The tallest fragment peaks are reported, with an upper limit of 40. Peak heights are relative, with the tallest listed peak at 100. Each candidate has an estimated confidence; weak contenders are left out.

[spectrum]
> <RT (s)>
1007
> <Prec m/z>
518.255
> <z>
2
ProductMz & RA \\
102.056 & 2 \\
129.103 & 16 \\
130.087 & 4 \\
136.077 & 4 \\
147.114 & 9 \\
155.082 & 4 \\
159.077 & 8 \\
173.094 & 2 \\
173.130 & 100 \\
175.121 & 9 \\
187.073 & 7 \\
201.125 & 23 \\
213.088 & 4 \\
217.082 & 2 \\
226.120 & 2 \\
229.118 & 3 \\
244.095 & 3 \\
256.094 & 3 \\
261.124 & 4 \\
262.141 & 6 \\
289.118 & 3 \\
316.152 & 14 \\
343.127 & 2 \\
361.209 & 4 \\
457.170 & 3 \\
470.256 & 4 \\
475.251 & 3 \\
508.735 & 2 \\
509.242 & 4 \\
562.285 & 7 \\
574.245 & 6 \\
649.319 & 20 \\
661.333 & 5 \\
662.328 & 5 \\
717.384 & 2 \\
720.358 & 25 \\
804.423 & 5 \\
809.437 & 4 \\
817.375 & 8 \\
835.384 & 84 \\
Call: SLDASSNVDK (prob. 0.99)
Modifications: none | Theoretical neutral mass: 1034.4880 Da | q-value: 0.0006 | Order taken from the database: S1-L2
Annotation: a2 (173.130) | y8 (835.384) | y7 (720.358) | b2 (201.125) | y6 (649.319) | y1-H2O (129.103) | b3 (316.152) | y1 (147.114) | internal-AS (159.077) | y8-H2O (817.375) | internal-DA (187.073) | y5 (562.285) | y2 (262.141) | y3 (361.209) | y1-NH3 (130.087) | internal-SSN (289.118) | y4 (475.251) | internal-LD (229.118)

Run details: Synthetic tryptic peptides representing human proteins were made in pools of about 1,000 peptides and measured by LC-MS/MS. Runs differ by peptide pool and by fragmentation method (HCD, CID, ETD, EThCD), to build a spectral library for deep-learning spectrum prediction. Spectra were recorded on Orbitrap Fusion ETD using HCD fragmentation. The sample consists of synthetic peptides.